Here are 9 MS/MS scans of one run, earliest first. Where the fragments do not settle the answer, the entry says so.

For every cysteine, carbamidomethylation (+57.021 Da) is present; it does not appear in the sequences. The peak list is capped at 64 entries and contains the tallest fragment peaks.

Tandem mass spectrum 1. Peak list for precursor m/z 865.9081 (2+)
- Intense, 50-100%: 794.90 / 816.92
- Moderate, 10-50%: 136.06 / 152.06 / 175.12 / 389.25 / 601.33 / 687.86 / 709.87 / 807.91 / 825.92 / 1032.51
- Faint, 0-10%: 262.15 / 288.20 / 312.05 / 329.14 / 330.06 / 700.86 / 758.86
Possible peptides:
- VDNLTYRTS[Phospho]PDTLR (80%)
- VDNLT[Phospho]YRTSPDTLR (5%)
The fragments leave the site open.
From protein: Serine/arginine-rich splicing factor 2 (SRSF2, Q01130)
Organism: Homo sapiens
Measured neutral mass: 1729.802 Da
Peaks accounted for under the best match:
y1: 175.12
y2: 288.20
b3: 329.14
y3: 389.25
y5: 601.33
y12-H3PO4²⁺: 709.87
y12²⁺: 758.86
parent-H3PO4²⁺: 816.92
b9-H3PO4: 1032.51

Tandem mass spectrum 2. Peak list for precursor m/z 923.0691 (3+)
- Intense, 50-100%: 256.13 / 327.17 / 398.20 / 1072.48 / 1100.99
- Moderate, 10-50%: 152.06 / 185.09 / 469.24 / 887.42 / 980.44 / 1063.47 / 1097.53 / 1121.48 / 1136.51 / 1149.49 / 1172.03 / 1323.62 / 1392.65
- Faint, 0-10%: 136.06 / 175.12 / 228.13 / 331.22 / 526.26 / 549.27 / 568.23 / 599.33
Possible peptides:
- [Acetyl]-AAAAAAGPSPGSGPGDS[Phospho]PEGPEGEAPERR (80%)
- [Acetyl]-AAAAAAGPSPGS[Phospho]GPGDSPEGPEGEAPERR (5%)
The fragments leave the site open.
From protein: Vacuolar protein sorting-associated protein 51 homolog (VPS51, Q9UID3)
Organism: Homo sapiens
Measured neutral mass: 2766.185 Da
Peaks accounted for under the best match:
y1: 175.12
b2: 185.09
a3: 228.13
b3: 256.13
b4: 327.17
y2: 331.22
b5: 398.20
b6: 469.24
b7: 526.26
y10²⁺: 549.27
y20-H3PO4²⁺: 980.44
y22-H3PO4²⁺: 1072.48
y10: 1097.53
y23-H3PO4²⁺: 1100.99
y22²⁺: 1121.48
y24-H3PO4²⁺: 1136.51
y25-H3PO4²⁺: 1172.03
y12: 1323.62
y13-H3PO4: 1392.65

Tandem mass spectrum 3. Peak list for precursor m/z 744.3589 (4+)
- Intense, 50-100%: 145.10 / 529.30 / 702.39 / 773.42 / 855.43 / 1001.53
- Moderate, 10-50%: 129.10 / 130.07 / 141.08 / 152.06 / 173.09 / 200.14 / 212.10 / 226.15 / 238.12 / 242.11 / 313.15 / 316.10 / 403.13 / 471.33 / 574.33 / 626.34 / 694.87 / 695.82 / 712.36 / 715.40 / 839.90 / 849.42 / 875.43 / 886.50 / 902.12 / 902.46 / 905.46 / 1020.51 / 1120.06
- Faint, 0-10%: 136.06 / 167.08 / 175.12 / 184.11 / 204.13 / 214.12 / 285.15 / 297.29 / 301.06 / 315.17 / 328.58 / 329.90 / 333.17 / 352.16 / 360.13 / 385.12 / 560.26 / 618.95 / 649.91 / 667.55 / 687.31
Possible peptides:
- TAS[Phospho]APNLAETEKETAEHLDLAGASSRPK (85%)
From protein: Liprin-beta-1 (PPFIBP1, Q86W92)
Organism: Homo sapiens
Measured neutral mass: 2973.406 Da
Peaks accounted for:
y1-H2O: 129.10
a2: 145.10
b2: 173.09
PN-CO internal: 184.11
PN internal: 212.10
y2-H2O: 226.15
b3-H3PO4: 242.11
b4-H3PO4: 313.15
y5: 574.33
y12²⁺: 626.34
y7: 702.39
y8: 773.42
y24³⁺: 855.43
y9: 886.50
y17²⁺: 905.46
y10: 1001.53
y19²⁺: 1020.51

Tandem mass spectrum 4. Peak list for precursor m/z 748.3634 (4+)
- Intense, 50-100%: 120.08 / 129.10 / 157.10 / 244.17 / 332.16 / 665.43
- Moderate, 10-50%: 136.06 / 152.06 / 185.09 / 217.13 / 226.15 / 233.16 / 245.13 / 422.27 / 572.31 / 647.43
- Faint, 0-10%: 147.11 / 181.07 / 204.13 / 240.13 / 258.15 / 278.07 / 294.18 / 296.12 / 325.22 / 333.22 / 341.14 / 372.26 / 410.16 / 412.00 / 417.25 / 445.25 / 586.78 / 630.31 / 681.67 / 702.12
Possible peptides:
- SPFIEEQLHTVLEKS[Phospho]PENS[Phospho]PPVKPK (75%)
- SPFIEEQLHT[Phospho]VLEKSPENS[Phospho]PPVKPK (10%)
The fragments leave the site open.
From protein: Protein Shroom3 (SHROOM3, Q8TF72)
Organism: Homo sapiens
Measured neutral mass: 2989.424 Da
Peaks accounted for under the best match:
imm. F: 120.08
y1-H2O: 129.10
y1: 147.11
a2: 157.10
b2: 185.09
PF-CO internal: 217.13
y2-H2O: 226.15
EK-H2O internal: 240.13
y2: 244.17
PF internal: 245.13
EK internal: 258.15
PPV internal: 294.18
PVK internal: 325.22
b3: 332.16
y6²⁺: 333.22
PEN internal: 341.14
y3: 372.26
a4: 417.25
PPVK internal: 422.27
b4: 445.25
y10²⁺: 586.78
y6: 665.43

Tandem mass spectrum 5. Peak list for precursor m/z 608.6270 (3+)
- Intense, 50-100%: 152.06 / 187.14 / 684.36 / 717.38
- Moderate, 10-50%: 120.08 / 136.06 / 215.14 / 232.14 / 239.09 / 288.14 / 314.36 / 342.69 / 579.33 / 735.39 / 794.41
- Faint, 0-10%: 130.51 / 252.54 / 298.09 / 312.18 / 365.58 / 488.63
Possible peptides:
- TLSDFNSLISS[Phospho]PHLGR (60%)
- TLSDFNSLIS[Phospho]SPHLGR (25%)
The fragments leave the site open.
From protein: Tubby-related protein 4 (TULP4, Q9NRJ4)
Organism: Homo sapiens
Measured neutral mass: 1822.859 Da
Peaks accounted for under the best match:
imm. F: 120.08
a2: 187.14
b2: 215.14
y2: 232.14
y5: 579.33
y7-H3PO4: 735.39

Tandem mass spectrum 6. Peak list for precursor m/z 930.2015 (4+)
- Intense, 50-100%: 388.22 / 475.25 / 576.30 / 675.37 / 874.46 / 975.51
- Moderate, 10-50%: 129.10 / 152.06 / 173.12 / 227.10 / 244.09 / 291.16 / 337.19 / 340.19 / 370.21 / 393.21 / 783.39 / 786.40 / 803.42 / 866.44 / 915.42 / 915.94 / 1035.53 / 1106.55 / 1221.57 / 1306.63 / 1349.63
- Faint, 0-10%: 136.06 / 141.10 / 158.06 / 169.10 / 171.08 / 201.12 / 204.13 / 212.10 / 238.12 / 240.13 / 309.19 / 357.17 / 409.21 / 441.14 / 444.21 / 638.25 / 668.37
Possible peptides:
- APSVANVGS[Phospho]HCDLSLKIPEISIQDMTAQVTSPSGK (40%)
- APS[Phospho]VANVGSHCDLSLKIPEISIQDMTAQVTSPSGK (30%)
- APSVANVGSHCDLS[Phospho]LKIPEISIQDMTAQVTSPSGK (20%)
The fragments leave the site open.
From protein: Filamin-A (FLNA, P21333)
Organism: Homo sapiens
Measured neutral mass: 3716.777 Da
Peaks accounted for under the best match:
y1-H2O: 129.10
a2: 141.10
b2: 169.10
LS internal: 201.12
y2: 204.13
PE internal: 227.10
b3-H2O: 238.12
QD internal: 244.09
y3: 291.16
b4-H2O: 337.19
IPE internal: 340.19
IQD internal: 357.17
y4-H2O: 370.21
y4: 388.22
y8-H2O²⁺: 393.21
SIQD internal: 444.21
y5: 475.25
y6: 576.30
b12²⁺: 638.25
y7: 675.37
y8-NH3: 786.40
y8: 803.42
b17-H3PO4²⁺: 866.44
y9: 874.46
y10: 975.51
y11: 1106.55
y12: 1221.57
b24²⁺: 1306.63
y13: 1349.63

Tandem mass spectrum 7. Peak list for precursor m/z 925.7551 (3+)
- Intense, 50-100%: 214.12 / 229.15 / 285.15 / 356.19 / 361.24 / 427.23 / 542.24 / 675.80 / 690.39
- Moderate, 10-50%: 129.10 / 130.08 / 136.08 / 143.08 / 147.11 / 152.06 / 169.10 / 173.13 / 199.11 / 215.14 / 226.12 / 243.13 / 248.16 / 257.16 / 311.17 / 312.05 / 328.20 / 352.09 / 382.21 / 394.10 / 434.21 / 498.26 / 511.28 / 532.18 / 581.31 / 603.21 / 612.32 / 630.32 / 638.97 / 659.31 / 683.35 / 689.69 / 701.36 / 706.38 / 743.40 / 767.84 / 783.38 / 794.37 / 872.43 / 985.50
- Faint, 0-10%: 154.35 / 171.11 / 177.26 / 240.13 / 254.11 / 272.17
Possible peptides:
- AAAAAAAATMALAAPSS[Phospho]PTPES[Phospho]PTM[Oxidation]LTK (30%)
- AAAAAAAATMALAAPSSPT[Phospho]PES[Phospho]PTM[Oxidation]LTK (25%)
- AAAAAAAATMALAAPS[Phospho]SPTPES[Phospho]PTM[Oxidation]LTK (10%)
- AAAAAAAATMALAAPSS[Phospho]PT[Phospho]PESPTM[Oxidation]LTK (10%)
The fragments leave the site open.
Measured neutral mass: 2774.243 Da
Peaks accounted for under the best match:
y1-H2O: 129.10
y1-NH3: 130.08
b2: 143.08
y1: 147.11
b3: 214.12
AAP internal: 240.13
y2: 248.16
a4: 257.16
b4: 285.15
a5: 328.20
PSS[Phospho] internal: 352.09
b5: 356.19
y3: 361.24
PES[Phospho] internal: 394.10
b6: 427.23
b7: 498.26
y6: 706.38
b10-H2O: 783.38
b11: 872.43
b12: 985.50

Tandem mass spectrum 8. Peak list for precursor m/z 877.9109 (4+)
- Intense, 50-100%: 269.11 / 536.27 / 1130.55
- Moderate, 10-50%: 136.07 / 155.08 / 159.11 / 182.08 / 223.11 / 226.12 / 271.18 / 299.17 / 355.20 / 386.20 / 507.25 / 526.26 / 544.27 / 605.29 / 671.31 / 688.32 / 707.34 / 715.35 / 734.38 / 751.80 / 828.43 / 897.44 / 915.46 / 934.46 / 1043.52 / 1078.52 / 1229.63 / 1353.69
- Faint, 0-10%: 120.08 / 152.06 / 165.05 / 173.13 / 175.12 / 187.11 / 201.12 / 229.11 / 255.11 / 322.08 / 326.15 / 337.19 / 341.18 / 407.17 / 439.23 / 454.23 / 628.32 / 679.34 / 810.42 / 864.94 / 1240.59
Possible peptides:
- SVPGALDKDS[Phospho]LEETEESIDALVSSQLSTNTHR (60%)
- SVPGALDKDSLEET[Phospho]EESIDALVSSQLSTNTHR (25%)
The fragments leave the site open.
Measured neutral mass: 3507.614 Da
Peaks accounted for under the best match:
a2: 159.11
y1: 175.12
b2: 187.11
PGA internal: 226.12
b4: 341.18
PGALD internal: 454.23
y5: 628.32
y6: 715.35
y7-H2O: 810.42
y7: 828.43
y16²⁺: 864.94
y9: 1043.52
y10: 1130.55
y11: 1229.63

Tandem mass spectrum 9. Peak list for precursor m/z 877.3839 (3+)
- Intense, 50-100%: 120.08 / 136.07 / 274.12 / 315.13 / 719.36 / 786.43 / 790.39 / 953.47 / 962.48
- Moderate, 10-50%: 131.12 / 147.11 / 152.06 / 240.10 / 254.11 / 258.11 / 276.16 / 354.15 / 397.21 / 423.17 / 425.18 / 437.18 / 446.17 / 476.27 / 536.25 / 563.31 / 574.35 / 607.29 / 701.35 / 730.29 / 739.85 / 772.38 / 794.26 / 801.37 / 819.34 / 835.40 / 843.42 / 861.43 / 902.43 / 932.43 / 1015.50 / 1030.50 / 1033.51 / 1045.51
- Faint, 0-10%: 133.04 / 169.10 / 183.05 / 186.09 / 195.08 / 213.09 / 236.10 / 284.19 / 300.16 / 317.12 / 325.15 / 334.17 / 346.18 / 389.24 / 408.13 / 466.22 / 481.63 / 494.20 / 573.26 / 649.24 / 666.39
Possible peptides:
- LCYVALDFEQEMATAASS[Phospho]SSLEK (55%)
- LCYVALDFEQEMATAAS[Phospho]SSSLEK (45%)
The fragments leave the site open.
Measured neutral mass: 2629.130 Da
Peaks accounted for under the best match:
imm. F: 120.08
imm. C(cam): 133.04
imm. Y: 136.07
y1: 147.11
EQ-H2O internal: 240.10
EQ internal: 258.11
b2: 274.12
y2: 276.16
VAL internal: 284.19
ALD internal: 300.16
YVA internal: 334.17
y3: 389.24
CYV internal: 423.17
b3: 437.18
y4: 476.27
CYVA internal: 494.20
b4: 536.25
y5: 563.31
b5: 607.29
y7-H3PO4: 719.36
y8-H3PO4: 790.39
b7: 835.40
y9-H3PO4: 861.43
y10-H3PO4: 962.48
y11-H3PO4: 1033.51

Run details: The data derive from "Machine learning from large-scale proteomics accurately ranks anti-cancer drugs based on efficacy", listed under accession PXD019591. The sample analysed here came from Homo sapiens. The protease used was trypsin. For these measurements the instrument was Q Exactive Plus.